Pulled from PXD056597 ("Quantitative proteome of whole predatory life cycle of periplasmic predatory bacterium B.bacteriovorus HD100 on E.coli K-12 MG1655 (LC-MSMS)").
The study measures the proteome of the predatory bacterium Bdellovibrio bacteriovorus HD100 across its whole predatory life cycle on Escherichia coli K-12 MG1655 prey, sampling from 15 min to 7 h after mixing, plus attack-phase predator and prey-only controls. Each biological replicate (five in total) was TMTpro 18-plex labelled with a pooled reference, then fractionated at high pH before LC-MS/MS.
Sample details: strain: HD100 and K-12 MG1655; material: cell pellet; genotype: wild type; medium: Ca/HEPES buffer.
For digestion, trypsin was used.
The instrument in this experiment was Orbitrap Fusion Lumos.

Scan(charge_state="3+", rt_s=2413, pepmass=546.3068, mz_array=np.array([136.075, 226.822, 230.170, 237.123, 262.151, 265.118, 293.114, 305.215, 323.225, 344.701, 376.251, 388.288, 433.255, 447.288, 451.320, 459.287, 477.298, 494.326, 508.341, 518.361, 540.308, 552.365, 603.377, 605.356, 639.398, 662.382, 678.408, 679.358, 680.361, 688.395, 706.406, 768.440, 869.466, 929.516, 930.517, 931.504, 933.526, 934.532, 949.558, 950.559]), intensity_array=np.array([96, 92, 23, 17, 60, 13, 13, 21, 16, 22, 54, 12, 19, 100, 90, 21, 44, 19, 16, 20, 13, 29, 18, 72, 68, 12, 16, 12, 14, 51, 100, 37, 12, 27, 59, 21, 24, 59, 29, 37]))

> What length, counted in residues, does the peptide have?
Peptide length = 9 residues.

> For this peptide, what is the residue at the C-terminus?
Lysine (K)

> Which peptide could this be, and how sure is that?
1. [TMTpro]-ATQTYESTK[TMTpro] (confidence 99%)

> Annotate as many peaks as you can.
Imm-Y: 136.075
int. TY-CO: 237.123
int. TY: 265.118
int. YE: 293.114
intact tag: 305.215
b1: 376.251
y1: 451.320
b2-H2O: 459.287
b2: 477.298
y2: 552.365
b3: 605.356
y3: 639.398
a4: 678.408
b4-H2O: 688.395
b4: 706.406
y4: 768.440
b5: 869.466
y5: 931.504